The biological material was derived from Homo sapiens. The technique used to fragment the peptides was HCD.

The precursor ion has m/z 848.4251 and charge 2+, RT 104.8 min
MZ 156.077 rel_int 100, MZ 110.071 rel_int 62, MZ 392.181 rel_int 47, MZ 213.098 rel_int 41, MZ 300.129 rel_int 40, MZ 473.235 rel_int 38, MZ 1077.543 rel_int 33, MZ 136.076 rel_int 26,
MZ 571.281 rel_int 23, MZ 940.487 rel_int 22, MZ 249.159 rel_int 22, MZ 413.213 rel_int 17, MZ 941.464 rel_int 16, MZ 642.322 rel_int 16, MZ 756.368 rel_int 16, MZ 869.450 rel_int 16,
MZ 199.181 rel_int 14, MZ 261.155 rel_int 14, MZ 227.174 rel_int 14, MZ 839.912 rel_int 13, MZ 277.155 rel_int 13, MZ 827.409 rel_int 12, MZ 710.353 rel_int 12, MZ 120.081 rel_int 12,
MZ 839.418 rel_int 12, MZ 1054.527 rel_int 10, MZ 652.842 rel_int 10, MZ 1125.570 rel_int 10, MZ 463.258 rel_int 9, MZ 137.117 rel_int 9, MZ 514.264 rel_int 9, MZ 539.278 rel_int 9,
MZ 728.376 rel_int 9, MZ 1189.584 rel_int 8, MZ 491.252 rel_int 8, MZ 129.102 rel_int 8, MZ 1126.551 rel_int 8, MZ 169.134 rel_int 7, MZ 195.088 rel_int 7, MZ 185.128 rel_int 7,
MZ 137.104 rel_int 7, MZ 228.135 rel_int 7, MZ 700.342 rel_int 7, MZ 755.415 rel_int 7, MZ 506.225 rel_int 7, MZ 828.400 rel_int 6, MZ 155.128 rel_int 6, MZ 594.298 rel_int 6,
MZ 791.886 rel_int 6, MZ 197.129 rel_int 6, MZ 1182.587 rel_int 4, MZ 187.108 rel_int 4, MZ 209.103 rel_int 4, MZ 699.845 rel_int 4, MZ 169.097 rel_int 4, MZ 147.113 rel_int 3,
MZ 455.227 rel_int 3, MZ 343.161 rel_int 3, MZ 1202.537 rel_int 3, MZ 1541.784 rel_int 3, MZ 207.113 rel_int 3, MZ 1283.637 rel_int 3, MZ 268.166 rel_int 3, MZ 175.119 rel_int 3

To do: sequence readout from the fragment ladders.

A neutral mass of 1694.836 Da follows from the precursor at m/z 848.4251 with charge 2+.

y ladder, read from the C-terminal end, beginning with water plus a proton (19.018):
y1 156.077: +137.059 = H
y2 213.098: +57.021 = G
y3 300.129: +87.031 = S
y4 413.213: +113.084 = L/I
y5 514.264: +101.051 = T
y6 571.281: +57.017 = G
y7 642.322: +71.041 = A
y8 755.415: +113.093 = L/I
y9 869.450: +114.035 = N
y10 940.487: +71.037 = A
y11 1077.543: +137.056 = H
From the last y ion to the whole peptide (MH+): 618.30 = a stretch that the mass alone does not identify

Here is the b series, read from the N-terminus and starting from a proton (1.007):
b2 277.155: +276.148 = a gap that could be L/I + Y
b3 392.181: +115.026 = D
b4 491.252: +99.071 = V
b6 756.368: +265.116 = a gap that could be H + Q
b7 827.409: +71.041 = A
b8 941.464: +114.055 = N
b10 1125.570: +184.106 = a gap that could be A + L/I
b11 1182.587: +57.017 = G
b12 1283.637: +101.050 = T

Between the cleavages of b 491.252 and y 1077.543, by the precursor mass: 128.06 = Q

What the steps support is (276.148 Da)DVQHANLAGTLSGH; they leave the rest open. L = Leu or Ile.

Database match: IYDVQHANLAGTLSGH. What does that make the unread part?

- IY: calculated 276.147, observed 276.148
Calculated mass 1694.838 Da; observed 1694.836 Da.

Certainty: 0.99
Peak identities: [(110.071, "immonium H"), (136.076, "immonium Y"), (156.077, "y1"), (185.128, "int(LA)"), (195.088, "y2-H2O"), (209.103, "int(HA)"), (213.098, "y2"), (228.135, "int(VQ)"), (249.159, "a2"), (277.155, "b2"), (300.129, "y3"), (343.161, "int(DVQ)"), (392.181, "b3"), (413.213, "y4"), (463.258, "a4"), (473.235, "b4-H2O"), (491.252, "b4"), (506.225, "int(YDVQ)"), (514.264, "y5"), (539.278, "y11 2+"), (571.281, "y6"), (594.298, "y12-H2O 2+"), (642.322, "y7"), (652.842, "y13 2+"), (710.353, "y14 2+"), (728.376, "a6"), (755.415, "y8"), (756.368, "b6"), (791.886, "y15 2+"), (827.409, "b7"), (839.418, "precursor-H2O 2+"), (839.912, "precursor-NH3 2+"), (869.450, "y9"), (940.487, "y10"), (941.464, "b8"), (1054.527, "b9"), (1077.543, "y11"), (1125.570, "b10"), (1182.587, "b11"), (1283.637, "b12")]